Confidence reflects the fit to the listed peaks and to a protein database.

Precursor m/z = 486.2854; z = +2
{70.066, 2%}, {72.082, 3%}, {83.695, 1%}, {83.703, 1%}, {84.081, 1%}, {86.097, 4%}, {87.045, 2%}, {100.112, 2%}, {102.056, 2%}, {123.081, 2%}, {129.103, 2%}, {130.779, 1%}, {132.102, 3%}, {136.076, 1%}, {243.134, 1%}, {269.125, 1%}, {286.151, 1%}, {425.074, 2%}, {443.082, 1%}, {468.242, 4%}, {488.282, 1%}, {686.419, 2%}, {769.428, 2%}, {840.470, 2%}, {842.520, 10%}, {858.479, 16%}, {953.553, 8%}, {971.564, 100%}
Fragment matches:
| m/z | ion |
|---|---|
| 72.082 | V immonium |
| 86.097 | L/I immonium |
| 102.056 | a1 |
| 132.102 | y1 |
| 269.125 | b2-NH3 |
| 286.151 | b2 |
| 488.282 | y4 |
| 686.419 | y6 |
| 769.428 | b6 |
| 840.470 | b7 |
| 842.520 | y7 |
| 971.564 | precursor |
Peptide matches:
  ERVVREAL - almost certain, 99%
Mods: none; Theoretical neutral mass: 970.5560 Da; Intensity explained: 74%; Backbone bonds with an ion: 5 of 7; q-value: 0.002; From protein: Zinc finger MYND domain-containing protein 11 (ZMYND11, Q15326); Observed mass: 970.556 Da; Stretches of unproven order: R5-E6

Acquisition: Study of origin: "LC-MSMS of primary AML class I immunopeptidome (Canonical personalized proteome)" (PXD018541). Source species: Homo sapiens. The study sought tumor-specific antigens for an anti-leukemia vaccine by deep profiling of MHC class I-presented peptides from primary acute myeloid leukemia samples of 19 patients. Immunopeptidomes were searched against personalized canonical proteomes derived from each patient's RNA sequencing. One patient sample was expanded as a xenograft tumor in immunodeficient mice. Sample conditions: material: leukemic blasts; clinical group: acute myeloid leukemia; extract: MHC class I peptides. The peptides were measured without protease digestion. Data acquired on Q Exactive HF.